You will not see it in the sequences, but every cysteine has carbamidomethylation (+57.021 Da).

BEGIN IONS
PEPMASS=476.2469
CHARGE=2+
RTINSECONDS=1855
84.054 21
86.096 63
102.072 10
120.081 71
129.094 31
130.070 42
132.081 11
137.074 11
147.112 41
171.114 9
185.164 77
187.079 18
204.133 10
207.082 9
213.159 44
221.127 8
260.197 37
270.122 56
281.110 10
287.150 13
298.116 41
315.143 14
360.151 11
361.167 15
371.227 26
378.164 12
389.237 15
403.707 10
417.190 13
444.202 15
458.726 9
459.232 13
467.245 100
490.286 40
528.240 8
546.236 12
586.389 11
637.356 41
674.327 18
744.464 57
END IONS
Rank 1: QWFTEIK
How sure: 99%
Other possibilities: none close
Theoretical neutral mass: 950.4862 Da; Error: -7.3 ppm; Matched intensity: 52%; Protein: Large ribosomal subunit protein bL21 (rplU, A0ABR6V887); Protein positions: 92-98; Organism: Pseudomonas taiwanensis; Precursor neutral mass: 950.479 Da
Assigned peaks: [(86.096, "L/I immonium"), (120.081, "F immonium"), (147.112, "y1"), (260.197, "y2"), (287.150, "a2"), (298.116, "b2-NH3"), (315.143, "b2"), (360.151, "internal FTE-H2O"), (371.227, "y3-H2O"), (378.164, "internal FTE"), (389.237, "y3"), (403.707, "y6-NH3++"), (444.202, "b3-H2O"), (467.245, "prec-H2O++"), (490.286, "y4"), (546.236, "b4-NH3"), (637.356, "y5")]

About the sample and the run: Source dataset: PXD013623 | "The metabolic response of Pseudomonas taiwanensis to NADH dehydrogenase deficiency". Species sampled: Pseudomonas taiwanensis. Conditions of this sample: strain: VLB120; material: cells. The protease used was trypsin. The instrument was 6550 iFunnel Q-TOF LC/MS.